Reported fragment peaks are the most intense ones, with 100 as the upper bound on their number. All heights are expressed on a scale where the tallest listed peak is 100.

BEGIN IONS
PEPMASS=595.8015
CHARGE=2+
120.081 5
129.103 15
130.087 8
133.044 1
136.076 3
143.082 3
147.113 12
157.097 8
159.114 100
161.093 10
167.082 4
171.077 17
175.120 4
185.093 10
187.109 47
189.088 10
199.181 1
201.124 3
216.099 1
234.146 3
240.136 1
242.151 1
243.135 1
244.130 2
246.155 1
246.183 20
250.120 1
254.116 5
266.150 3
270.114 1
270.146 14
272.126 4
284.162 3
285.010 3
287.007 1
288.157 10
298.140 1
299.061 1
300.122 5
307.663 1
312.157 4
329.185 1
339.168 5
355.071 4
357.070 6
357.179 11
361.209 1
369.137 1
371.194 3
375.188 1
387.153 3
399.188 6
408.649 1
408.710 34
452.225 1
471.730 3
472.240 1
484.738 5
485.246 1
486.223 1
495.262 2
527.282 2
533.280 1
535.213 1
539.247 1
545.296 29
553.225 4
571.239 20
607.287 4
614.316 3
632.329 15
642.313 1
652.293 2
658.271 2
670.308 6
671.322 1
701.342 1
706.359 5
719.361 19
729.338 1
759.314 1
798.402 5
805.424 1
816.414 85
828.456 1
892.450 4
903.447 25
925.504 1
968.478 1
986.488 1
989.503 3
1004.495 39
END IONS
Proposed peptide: SVTSPSSPSDVK (99%)
Elemental formula: C49H83N13O21
Monoisotopic mass: 1189.5826 Da
Mass error: +4.9 ppm
Backbone bonds with an ion: 9 of 11
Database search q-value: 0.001
Measured neutral mass: 1189.588 Da
Residues whose order the peaks leave open: S1-V2, P8-S9
Peak assignments:
  129.103 y1-H2O
  130.087 y1-NH3
  147.113 y1
  157.097 internal SP-CO
  159.114 a2
  161.093 internal TS-CO
  167.082 internal SP-H2O
  171.077 internal TS-H2O
  185.093 internal SP
  187.109 b2
  189.088 internal TS
  201.124 internal VT
  246.183 y2
  254.116 internal SPS-H2O
  270.146 b3-H2O
  272.126 internal SPS
  288.157 b3
  300.122 internal PSD
  307.663 y6-H2O(2+)
  357.179 b4-H2O
  361.209 y3
  375.188 b4
  387.153 internal SPSD
  399.188 internal PSDV
  408.710 y8(2+)
  452.225 y9(2+)
  472.240 b5
  527.282 y5-H2O
  545.296 y5
  571.239 internal PSSPSD
  614.316 y6-H2O
  632.329 y6
  719.361 y7
  798.402 y8-H2O
  816.414 y8
  903.447 y9
  986.488 y10-H2O
  1004.495 y10

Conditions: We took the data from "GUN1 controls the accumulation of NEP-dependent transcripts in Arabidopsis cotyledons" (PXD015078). Biological source: Arabidopsis thaliana. Soluble proteins from ground 6 DAS seedlings in HEPES buffer, short SDS-PAGE, in-gel trypsin digestion; nanoLC on a 40 cm C18 column, 60 min gradient, Q Exactive HF DDA (top 30). Sample details: strain: Col-0; genotype: wild type; material: seedlings (cotyledons); treatment: lincomycin; time: 6 days after sowing; extract: soluble protein fraction. For digestion, trypsin was used.